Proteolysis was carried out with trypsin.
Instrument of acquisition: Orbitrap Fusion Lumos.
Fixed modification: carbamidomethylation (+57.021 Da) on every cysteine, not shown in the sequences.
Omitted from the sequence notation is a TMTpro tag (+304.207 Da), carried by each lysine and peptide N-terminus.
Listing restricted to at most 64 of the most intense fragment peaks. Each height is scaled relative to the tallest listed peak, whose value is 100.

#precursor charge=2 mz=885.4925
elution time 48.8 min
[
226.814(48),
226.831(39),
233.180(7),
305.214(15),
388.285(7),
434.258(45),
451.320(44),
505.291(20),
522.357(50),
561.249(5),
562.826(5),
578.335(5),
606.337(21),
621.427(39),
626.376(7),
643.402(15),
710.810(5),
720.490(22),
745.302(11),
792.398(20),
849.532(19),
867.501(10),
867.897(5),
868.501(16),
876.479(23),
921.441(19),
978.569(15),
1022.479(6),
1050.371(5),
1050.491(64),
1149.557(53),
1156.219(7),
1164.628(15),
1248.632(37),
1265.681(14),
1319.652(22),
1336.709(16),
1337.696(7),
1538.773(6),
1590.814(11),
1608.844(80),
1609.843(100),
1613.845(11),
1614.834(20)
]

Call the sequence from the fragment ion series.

The precursor at m/z 885.4925, charge 2+, has a neutral mass of 1768.970 Da.

y fragments, read from the C-terminus, starting with one water and one proton (19.018):
y1 451.320: +432.302 = K(+304.21)
y2 522.357: +71.037 = A
y3 621.427: +99.070 = V
y4 720.490: +99.063 = V
y5 849.532: +129.042 = E
y6 978.569: +129.037 = E
y8 1164.628: +186.059 = a mass that would fit A + D, or E + G
y9 1265.681: +101.053 = T
y10 1336.709: +71.028 = A
From the last y ion to the whole peptide (MH+): 433.27 = E with the terminal +304.21

The b ladder begins at 1.007 (a proton) and is read from the N-terminus:
b1 434.258: +433.251 = E with the terminal +304.21
b2 505.291: +71.033 = A
b3 606.337: +101.046 = T
b(n) 792.398: +186.061 = a mass that would fit W, or A + D, or E + G
b(n) 921.441: +129.043 = E
b(n) 1050.491: +129.050 = E
b(n) 1149.557: +99.066 = V
b(n) 1248.632: +99.075 = V
b(n) 1319.652: +71.020 = A
MH+ - H2O - last b ion: 432.32 = K(+304.21)

Reading, N- to C-terminus: EAT<gap 186.061>EEVVAK (unresolved stretches are given as masses).

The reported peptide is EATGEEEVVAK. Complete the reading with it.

186.061: GE, 186.064 by calculation
Its calculated mass is 1768.970 Da, and the precursor gives 1768.970.

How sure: 0.99
Peak assignments:
| m/z | ion |
|---|---|
| 305.214 | tag ion |
| 434.258 | b1+ |
| 451.320 | y1+ |
| 505.291 | b2+ |
| 522.357 | y2+ |
| 578.335 | a3+ |
| 606.337 | b3+ |
| 621.427 | y3+ |
| 720.490 | y4+ |
| 792.398 | b5+ |
| 849.532 | y5+ |
| 876.479 | parent-H2O++ |
| 921.441 | b6+ |
| 978.569 | y6+ |
| 1050.491 | b7+ |
| 1149.557 | b8+ |
| 1164.628 | y8+ |
| 1248.632 | b9+ |
| 1265.681 | y9+ |
| 1319.652 | b10+ |
| 1336.709 | y10+ |